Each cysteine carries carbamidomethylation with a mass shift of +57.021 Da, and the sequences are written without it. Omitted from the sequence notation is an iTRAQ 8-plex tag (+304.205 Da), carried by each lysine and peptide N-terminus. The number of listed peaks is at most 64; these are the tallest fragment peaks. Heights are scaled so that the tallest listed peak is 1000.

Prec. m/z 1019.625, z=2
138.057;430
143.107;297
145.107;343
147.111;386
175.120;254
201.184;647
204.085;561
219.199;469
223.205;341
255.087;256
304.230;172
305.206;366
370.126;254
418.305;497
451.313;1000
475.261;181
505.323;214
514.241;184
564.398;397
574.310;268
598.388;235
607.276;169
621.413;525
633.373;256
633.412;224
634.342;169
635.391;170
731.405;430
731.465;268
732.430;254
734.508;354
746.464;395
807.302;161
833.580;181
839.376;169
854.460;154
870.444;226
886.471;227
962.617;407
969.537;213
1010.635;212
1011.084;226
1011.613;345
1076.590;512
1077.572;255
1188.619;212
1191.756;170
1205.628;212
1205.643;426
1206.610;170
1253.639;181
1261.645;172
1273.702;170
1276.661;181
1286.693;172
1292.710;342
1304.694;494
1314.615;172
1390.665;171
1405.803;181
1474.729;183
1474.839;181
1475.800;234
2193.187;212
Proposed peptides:
  LSQLTNDEVLGLK - firm, 99%
Modifications: only the fixed ones; Observed mass: 2037.235 Da; Order taken from the database: L1-S2, T5-D7
Explained peaks: y1 451.313, b2 505.323, y2 564.398, y3 621.413, b3 633.373, y4 734.508, b4 746.464, y5 833.580, y6 962.617, precursor-NH3++ 1011.084, b7 1076.590, b8-NH3 1188.619, b8 1205.628, b9-H2O 1286.693, y9 1292.710, b9 1304.694, y10 1405.803

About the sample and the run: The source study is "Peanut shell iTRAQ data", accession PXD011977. Sample origin: Arachis hypogaea. Experimental condition: run type: fraction series; material: shell; extract: high-pH reversed-phase peptide fraction; itraq channels: mixed treatment conditions. Digestion of the proteins employed trypsin. Note that the instrument was TripleTOF 5600.